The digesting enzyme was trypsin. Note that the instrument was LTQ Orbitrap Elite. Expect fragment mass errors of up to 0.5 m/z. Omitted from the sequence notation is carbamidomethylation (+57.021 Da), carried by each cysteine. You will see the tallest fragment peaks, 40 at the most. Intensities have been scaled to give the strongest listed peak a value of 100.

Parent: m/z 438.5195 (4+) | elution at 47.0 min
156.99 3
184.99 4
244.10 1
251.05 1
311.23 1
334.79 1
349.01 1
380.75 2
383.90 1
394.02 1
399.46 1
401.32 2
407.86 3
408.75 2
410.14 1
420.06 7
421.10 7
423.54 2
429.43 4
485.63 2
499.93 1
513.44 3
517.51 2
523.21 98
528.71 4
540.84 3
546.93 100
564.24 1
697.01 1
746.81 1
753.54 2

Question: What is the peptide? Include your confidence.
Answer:
* IALRELGNSGKVPGIVK - 98%

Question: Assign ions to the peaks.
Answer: y(16)(3+) (546.93), y(15)(3+) (523.21), b(2) (184.99), y(11)(2+) (528.71), y(5) (513.44), y(14)(3+) (485.63)